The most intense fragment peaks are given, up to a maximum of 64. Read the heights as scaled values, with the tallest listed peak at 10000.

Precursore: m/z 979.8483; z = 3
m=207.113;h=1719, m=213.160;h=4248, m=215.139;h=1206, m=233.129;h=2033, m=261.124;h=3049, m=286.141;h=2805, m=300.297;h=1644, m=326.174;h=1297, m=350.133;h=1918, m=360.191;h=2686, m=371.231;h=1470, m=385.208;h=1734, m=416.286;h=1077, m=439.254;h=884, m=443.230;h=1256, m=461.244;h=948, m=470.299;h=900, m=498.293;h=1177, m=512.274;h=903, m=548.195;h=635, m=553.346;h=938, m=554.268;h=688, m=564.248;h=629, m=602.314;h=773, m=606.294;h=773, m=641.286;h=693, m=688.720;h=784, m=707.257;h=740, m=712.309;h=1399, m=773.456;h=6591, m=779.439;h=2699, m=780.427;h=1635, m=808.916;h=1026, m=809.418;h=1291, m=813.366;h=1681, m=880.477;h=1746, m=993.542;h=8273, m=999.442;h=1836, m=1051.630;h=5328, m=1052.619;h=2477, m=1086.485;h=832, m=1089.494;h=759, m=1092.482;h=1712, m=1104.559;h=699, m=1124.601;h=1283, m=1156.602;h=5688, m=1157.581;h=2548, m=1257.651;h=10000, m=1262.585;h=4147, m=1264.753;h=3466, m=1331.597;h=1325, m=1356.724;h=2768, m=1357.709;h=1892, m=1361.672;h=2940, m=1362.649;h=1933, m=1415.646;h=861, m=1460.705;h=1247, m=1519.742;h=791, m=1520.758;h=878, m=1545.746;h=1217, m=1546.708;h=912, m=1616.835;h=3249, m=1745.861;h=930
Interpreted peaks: 416.286 -> y4, 553.346 -> y5 +H, 1051.630 -> y11, 1264.753 -> y14 +GGV, 350.133 -> b3 +SFD, 1089.494 -> b10, 1331.597 -> b12 +IE, 1545.746 -> b14 +TL, 1415.646 -> b13-NH3, 207.113 -> a2
Proposed sequence: SFDVNKPGEDIETLQGGVAGGSILHGVLK
Reliability: fairly high, 90%
Modified residues: none; Molecular formula: C129H209N35O43; Calculated monoisotopic mass: 2936.5244 Da; Error: -0.4 ppm; Share of listed intensity explained: 15%; Cleavages seen: 8 of 28; Protein's organism: Plasmodium falciparum; Observed mass: 2936.523 Da; Order taken from the database: S1-D3, V4-D10, I11-E12, T13-L14, G16-V18, A19-L24, G26-K29
Likely co-fragmented peptide: IVEPYVTYGYPTLSTVR, charge 2, m/z 979.52; its peaks: 213.160 -> b2, 439.254 -> b4, 773.456 -> y7, 993.542 -> y9, 1156.602 -> y10, 1257.651 -> y11, 1356.724 -> y12, 1616.835 -> y14

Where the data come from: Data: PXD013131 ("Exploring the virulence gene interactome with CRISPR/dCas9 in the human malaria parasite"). Biological source: Plasmodium falciparum 3D7. The study identifies proteins associated with var virulence gene regulatory elements in Plasmodium falciparum by targeting a tagged, catalytically inactive Cas9 to var promoters or introns, cross-linking, and immunoprecipitating chromatin for label-free proteomics. A non-targeted dCas9 strain served as background control, with replicate immunoprecipitations per strain. Sample details: strain: 3D7. Proteins were cut into peptides with trypsin. Recorded with HCD fragmentation (instrument: Q Exactive HF-X).